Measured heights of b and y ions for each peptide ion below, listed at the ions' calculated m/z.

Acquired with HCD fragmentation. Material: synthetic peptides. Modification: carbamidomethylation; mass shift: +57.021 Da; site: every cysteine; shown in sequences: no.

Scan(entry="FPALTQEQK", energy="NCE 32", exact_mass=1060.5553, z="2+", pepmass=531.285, ms2=[(457.751, 100, "y8++"), (817.441, 53, "y7+"), (746.404, 35, "y6+"), (633.320, 34, "y5+"), (245.128, 21, "b2+"), (914.494, 17, "y8+"), (316.166, 13, "b3+"), (147.113, 10, "y1+"), (275.171, 8, "y2+"), (404.214, 7, "y3+"), (532.273, 7, "y4+"), (429.250, 4, "b4+"), (658.356, 3, "b6+"), (787.398, 3, "b7+"), (317.164, 2, "y5++"), (530.297, 2, "b5+")])

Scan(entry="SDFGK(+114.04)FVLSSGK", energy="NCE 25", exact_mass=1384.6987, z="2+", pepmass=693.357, ms2=[(592.327, 100, "y10++"), (737.419, 55, "y7+"), (378.198, 41, "y4+"), (491.282, 33, "y5+"), (1036.579, 33, "y9+"), (649.294, 27, "b5+"), (1008.515, 19, "b8+"), (590.351, 18, "y6+"), (895.431, 16, "b7+"), (291.166, 15, "y3+"), (518.793, 12, "y9++"), (979.557, 11, "y8+"), (204.134, 9, "y2+"), (649.841, 9, "y11++"), (796.362, 9, "b6+"), (203.066, 8, "b2+"), (350.135, 8, "b3+"), (490.282, 6, "y8++"), (1095.547, 6, "b9+"), (1183.647, 6, "y10+"), (407.156, 5, "b4+"), (147.113, 3, "y1+"), (1182.579, 3, "b10+"), (1239.600, 2, "b11+")])

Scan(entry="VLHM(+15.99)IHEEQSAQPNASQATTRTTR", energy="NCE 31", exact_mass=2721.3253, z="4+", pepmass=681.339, ms2=[(652.339, 100, "y12++"), (716.369, 16, "y13++"), (795.403, 16, "y15++"), (816.396, 14, "b22+++"), (435.229, 11, "y12+++"), (751.887, 11, "y14++"), (837.398, 11, "y22+++"), (567.274, 10, "b9++"), (859.432, 10, "y16++"), (503.245, 6, "b8++"), (603.813, 6, "y11++"), (511.273, 5, "y9++"), (546.791, 5, "y10++"), (610.790, 5, "b10++"), (710.338, 5, "b12++"), (988.475, 5, "y18++"), (175.119, 4, "y1+"), (350.219, 4, "b3+"), (791.712, 4, "y21+++"), (213.160, 3, "b2+"), (705.005, 3, "y19+++"), (438.723, 2, "b7++"), (646.309, 2, "b11++"), (659.319, 2, "y18+++"), (747.397, 2, "b6+"), (815.886, 2, "b14++"), (851.404, 2, "b15++"), (923.954, 2, "y17++"), (1005.482, 2, "b8+"), (1133.541, 2, "b9+")])

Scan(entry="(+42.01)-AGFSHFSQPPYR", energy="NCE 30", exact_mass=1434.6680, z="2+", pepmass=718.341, ms2=[(532.288, 100, "y4+"), (894.447, 100, "y7+"), (747.378, 90, "y6+"), (175.119, 44, "y1+"), (516.257, 44, "y8++"), (1118.538, 33, "y9+"), (1031.506, 32, "y8+"), (542.236, 30, "b5+"), (660.346, 25, "y5+"), (689.304, 22, "b6+"), (559.773, 18, "y9++"), (904.395, 18, "b8+"), (661.817, 16, "y11++"), (318.145, 14, "b3+"), (435.235, 12, "y3+"), (405.177, 10, "b4+"), (776.336, 10, "b7+"), (633.307, 8, "y10++"), (171.076, 7, "b2+")])

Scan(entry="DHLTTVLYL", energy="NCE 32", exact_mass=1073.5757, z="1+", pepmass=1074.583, ms2=[(253.093, 100, "b2+"), (366.177, 97, "b3+"), (667.341, 51, "b6+"), (780.425, 49, "b7+"), (467.225, 44, "b4+"), (568.273, 33, "b5+"), (943.488, 11, "b8+"), (295.165, 2, "y2+")])

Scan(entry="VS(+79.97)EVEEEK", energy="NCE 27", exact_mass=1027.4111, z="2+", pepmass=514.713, ms2=[(929.350, 100, "y7+"), (534.241, 80, "y4+"), (633.309, 80, "y5+"), (276.155, 60, "y2+"), (762.352, 59, "y6+"), (147.113, 43, "y1+"), (405.198, 34, "y3+"), (267.074, 28, "b2+"), (495.185, 8, "b4+"), (396.117, 6, "b3+")])

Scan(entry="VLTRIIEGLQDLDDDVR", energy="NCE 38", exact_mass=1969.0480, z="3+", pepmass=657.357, ms2=[(274.187, 100, "y2+"), (882.541, 56, "b8+"), (847.379, 31, "y7+"), (619.268, 29, "y5+"), (732.352, 24, "y6+"), (825.519, 19, "b7+"), (175.119, 18, "y1+"), (504.241, 18, "y4+"), (995.625, 15, "b9+"), (389.214, 14, "y3+"), (470.309, 14, "b4+"), (583.393, 10, "b5+"), (975.438, 9, "y8+"), (696.477, 8, "b6+"), (1238.710, 8, "b11+"), (213.160, 7, "b2+"), (1145.543, 4, "y10+"), (879.455, 1, "y15++"), (935.997, 1, "y16++")])

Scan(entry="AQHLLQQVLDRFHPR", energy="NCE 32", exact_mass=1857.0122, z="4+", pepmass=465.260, ms2=[(470.759, 100, "y7++"), (520.293, 83, "y8++"), (584.323, 60, "y9++"), (450.246, 30, "b4+"), (337.162, 28, "b3+"), (356.704, 28, "y5++"), (563.330, 23, "b5+"), (272.172, 16, "y2+"), (648.352, 15, "y10++"), (414.217, 14, "y6++"), (691.389, 11, "b6+"), (704.894, 10, "y11++"), (175.119, 9, "y1+"), (761.436, 8, "y12++"), (346.198, 7, "b6++"), (553.646, 7, "y13+++"), (819.447, 7, "b7+"), (410.227, 4, "b7++"), (556.299, 4, "y4+"), (409.231, 3, "y3+"), (282.169, 2, "b5++"), (200.103, 1, "b2+"), (314.175, 1, "y7+++"), (347.198, 1, "y8+++"), (712.400, 1, "y5+")])